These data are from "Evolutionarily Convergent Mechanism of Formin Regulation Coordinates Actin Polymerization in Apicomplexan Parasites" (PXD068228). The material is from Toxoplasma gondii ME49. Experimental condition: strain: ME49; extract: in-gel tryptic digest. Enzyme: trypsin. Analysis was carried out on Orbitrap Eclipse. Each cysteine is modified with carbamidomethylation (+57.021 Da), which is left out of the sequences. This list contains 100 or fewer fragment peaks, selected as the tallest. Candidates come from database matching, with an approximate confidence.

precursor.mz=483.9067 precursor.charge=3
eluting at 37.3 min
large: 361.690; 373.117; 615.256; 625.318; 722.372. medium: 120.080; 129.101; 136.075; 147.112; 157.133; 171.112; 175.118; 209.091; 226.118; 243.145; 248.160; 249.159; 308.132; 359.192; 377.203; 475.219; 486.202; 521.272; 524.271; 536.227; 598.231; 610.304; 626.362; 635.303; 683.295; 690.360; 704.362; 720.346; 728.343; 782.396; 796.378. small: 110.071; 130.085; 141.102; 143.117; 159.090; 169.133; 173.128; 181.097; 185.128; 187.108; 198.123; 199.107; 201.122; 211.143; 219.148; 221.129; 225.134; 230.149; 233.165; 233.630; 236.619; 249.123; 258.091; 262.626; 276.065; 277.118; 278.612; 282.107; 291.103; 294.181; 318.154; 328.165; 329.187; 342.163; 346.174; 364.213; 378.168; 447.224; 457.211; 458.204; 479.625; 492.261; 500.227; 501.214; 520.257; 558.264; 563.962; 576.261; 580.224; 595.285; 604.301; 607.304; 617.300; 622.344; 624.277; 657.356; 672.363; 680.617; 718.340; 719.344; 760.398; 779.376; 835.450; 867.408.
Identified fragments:
120.080 → immonium F
129.101 → y1-H2O
130.085 → y1-NH3
147.112 → y1
171.112 → internal-PT-CO
181.097 → internal-PT-H2O
199.107 → internal-PT
211.143 → internal-LP
221.129 → internal-TF-CO
225.134 → b2-H2O
226.118 → b2-NH3
230.149 → y2-H2O
243.145 → b2
248.160 → y2
249.123 → internal-TF
258.091 → internal-PC
276.065 → internal-CD
277.118 → internal-FE
308.132 → b5^2
328.165 → internal-PTF-H2O
346.174 → internal-PTF
359.192 → y3-H2O
361.690 → y6^2
373.117 → internal-PCD
377.203 → y3
378.168 → internal-TFE
475.219 → internal-PTFE
486.202 → internal-PCDL
500.227 → b4
501.214 → internal-KPCD
524.271 → y4
595.285 → y10-H2O^2
598.231 → b5-NH3
607.304 → y5-H2O
615.256 → b5
625.318 → y5
704.362 → y6-H2O
722.372 → y6
728.343 → b6
835.450 → y7
Ranked matches:
1. NKPCDLPTFETK (confident, 99%)
Modified residues: only the fixed ones
Calculated mass: 1448.6970 Da
Precursor mass error: +0.9 ppm
Bond coverage: 9 of 11
Taxon: Toxoplasma gondii
Observed mass: 1448.698 Da
Order taken from the database: N1-K2, P3-C4